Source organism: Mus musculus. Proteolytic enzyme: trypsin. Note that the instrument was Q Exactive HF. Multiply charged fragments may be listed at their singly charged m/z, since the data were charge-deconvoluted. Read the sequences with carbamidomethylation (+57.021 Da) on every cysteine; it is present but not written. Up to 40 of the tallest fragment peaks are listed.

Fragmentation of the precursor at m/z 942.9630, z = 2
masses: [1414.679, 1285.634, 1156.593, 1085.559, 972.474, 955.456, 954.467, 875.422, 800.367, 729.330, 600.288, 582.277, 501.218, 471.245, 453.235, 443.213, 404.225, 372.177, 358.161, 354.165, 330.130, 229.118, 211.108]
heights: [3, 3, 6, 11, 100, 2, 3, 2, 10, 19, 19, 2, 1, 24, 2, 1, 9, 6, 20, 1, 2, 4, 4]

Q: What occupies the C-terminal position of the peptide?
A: That is arginine (R).

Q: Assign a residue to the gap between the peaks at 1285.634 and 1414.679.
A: They sit 129.045 apart, and that matches glutamate (E) (residue mass 129.043).

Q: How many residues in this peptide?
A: Peptide length = 18 residues.

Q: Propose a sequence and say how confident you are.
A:
1. (ac)-SVELEEALPPTSADGTAR (99%)

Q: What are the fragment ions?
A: 211.108 -> b2-H2O, 229.118 -> b2, 330.130 -> internal EEA, 354.165 -> internal ELE-H2O, 358.161 -> b3, 372.177 -> internal ELE, 404.225 -> y4, 443.213 -> internal LEEA, 453.235 -> b4-H2O, 471.245 -> b4, 501.218 -> internal ELEE, 582.277 -> b5-H2O, 600.288 -> b5, 729.330 -> b6, 800.367 -> b7, 875.422 -> y9, 954.467 -> y10-H2O, 955.456 -> y10-NH3, 972.474 -> y10, 1085.559 -> y11, 1156.593 -> y12, 1285.634 -> y13, 1414.679 -> y14